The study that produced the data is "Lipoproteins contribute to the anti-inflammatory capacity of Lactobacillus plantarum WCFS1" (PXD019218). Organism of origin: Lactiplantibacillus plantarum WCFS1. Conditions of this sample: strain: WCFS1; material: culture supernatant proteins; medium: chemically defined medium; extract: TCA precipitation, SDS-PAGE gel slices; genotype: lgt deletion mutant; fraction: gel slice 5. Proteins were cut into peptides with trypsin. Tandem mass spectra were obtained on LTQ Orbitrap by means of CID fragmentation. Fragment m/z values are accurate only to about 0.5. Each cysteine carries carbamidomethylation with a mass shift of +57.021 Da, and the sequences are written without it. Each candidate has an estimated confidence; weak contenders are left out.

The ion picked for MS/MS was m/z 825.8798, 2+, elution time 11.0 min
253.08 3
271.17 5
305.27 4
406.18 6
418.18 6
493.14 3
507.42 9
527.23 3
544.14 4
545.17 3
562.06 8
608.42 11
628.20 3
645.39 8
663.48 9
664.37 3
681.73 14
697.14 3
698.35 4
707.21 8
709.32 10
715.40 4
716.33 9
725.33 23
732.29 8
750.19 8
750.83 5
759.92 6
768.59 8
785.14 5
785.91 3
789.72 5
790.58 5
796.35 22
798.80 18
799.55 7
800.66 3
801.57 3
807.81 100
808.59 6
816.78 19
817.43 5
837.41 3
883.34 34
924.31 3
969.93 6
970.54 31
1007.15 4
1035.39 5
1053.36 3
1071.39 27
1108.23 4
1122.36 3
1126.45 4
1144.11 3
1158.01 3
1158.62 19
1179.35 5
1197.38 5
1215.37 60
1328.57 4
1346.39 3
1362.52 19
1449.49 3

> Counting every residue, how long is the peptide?
Its length is 17 residues.

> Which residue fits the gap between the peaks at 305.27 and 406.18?
Between the peaks lies a gap of 100.91, matching threonine (T), for which the residue mass is 101.05.

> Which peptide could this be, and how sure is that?
NSSFGSTSSSTTTTGTK (0.99)

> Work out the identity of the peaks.
271.17: b3-H2O | 305.27: y3 | 406.18: y4 | 418.18: b4-H2O | 493.14: b5 | 507.42: y5 | 608.42: y6 | 663.48: b7-H2O | 681.73: y14++ | 709.32: y7 | 716.33: y15-H2O++ | 725.33: y15++ | 750.19: b8-H2O | 796.35: y8 | 816.78: precursor-H2O++ | 837.41: b9-H2O | 883.34: y9 | 924.31: b10-H2O | 970.54: y10 | 1071.39: y11 | 1126.45: b12-H2O | 1158.62: y12 | 1215.37: y13 | 1328.57: b14-H2O | 1346.39: b14 | 1362.52: y14

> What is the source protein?
Lipoprotein, pheromone (lp_1146, F9UMU7), residues 27 to 43.

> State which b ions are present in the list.
b5 and b14.

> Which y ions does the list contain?
y3, y4, y5, y6, y7, y8, y9, y10, y11, y12, y13, y14 and y15.

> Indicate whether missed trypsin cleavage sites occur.
Count: 0.